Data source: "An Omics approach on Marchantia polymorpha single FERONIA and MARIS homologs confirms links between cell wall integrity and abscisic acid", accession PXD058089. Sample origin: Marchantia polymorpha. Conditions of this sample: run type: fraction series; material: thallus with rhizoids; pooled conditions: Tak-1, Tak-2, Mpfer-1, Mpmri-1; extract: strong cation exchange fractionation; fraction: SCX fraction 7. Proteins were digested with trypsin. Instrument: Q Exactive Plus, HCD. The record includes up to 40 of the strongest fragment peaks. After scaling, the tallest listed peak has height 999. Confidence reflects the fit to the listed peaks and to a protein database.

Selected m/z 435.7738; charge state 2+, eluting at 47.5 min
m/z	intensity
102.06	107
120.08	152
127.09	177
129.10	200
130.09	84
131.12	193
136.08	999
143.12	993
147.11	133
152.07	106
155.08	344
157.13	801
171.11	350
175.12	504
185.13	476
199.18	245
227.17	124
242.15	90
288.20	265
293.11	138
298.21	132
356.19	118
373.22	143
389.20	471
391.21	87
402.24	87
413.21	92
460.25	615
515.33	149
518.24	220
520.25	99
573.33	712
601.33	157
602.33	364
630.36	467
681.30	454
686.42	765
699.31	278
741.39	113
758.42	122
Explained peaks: 157.13 a2; 175.12 y1; 185.13 b2; 298.21 b3; 356.19 y3-NH3; 373.22 y3; 460.25 y4; 573.33 y5; 686.42 y6
Interpretation: ALILSPTR
Posterior probability: 60%
Competing matches: AIILSPTR (confidence 35%)
Measured neutral mass: 869.533 Da
Looks chimeric with: LQDLLNR, charge 2, m/z 436.25; its peaks: 242.15 b2; 402.24 y3; 515.33 y4; 630.36 y5; 758.42 y6